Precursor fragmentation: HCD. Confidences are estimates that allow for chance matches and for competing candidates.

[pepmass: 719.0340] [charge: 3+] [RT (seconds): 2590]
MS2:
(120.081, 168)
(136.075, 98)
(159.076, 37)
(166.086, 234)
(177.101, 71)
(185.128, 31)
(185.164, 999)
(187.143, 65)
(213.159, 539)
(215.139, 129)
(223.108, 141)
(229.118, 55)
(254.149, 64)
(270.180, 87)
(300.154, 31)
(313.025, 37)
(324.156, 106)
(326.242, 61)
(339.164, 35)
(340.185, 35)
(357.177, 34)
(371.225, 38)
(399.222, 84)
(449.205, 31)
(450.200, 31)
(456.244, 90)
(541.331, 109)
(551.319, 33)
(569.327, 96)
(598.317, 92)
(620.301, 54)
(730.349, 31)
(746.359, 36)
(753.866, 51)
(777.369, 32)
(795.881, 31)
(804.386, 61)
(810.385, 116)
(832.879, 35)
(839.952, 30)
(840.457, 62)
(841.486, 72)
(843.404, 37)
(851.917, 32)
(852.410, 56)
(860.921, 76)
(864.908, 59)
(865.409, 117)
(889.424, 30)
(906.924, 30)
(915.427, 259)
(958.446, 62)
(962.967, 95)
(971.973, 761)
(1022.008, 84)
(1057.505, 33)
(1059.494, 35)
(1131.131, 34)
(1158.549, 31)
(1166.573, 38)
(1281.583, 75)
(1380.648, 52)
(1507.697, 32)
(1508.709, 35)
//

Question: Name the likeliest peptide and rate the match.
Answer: LVLTGYQVDKNKDDELTGF [99%]

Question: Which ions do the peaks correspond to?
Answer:
- immonium F, 120.081
- immonium Y, 136.075
- int. TG, 159.076
- y(1)+, 166.086
- a(2)+, 185.164
- int. LT-CO, 187.143
- b(2)+, 213.159
- int. LT, 215.139
- y(2)+, 223.108
- y(3)+, 324.156
- b(3)+, 326.242
- int. VLTG, 371.225
- int. TGYQ, 450.200
- y(13)-NH3++, 746.359
- y(15)++, 864.908
- y(15)++ 13C, 865.409
- y(16)-NH3++, 906.924
- y(16)++, 915.427
- y(17)-H2O++, 962.967
- y(17)++, 971.973
- y(10)+, 1166.573
- y(11)+, 1281.583
- y(12)+, 1380.648
- y(13)+, 1508.709

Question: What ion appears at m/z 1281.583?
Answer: That's y(11)+ at m/z 1281.583, in other words the last 11 residues (DKNKDDELTGF), charge 1+.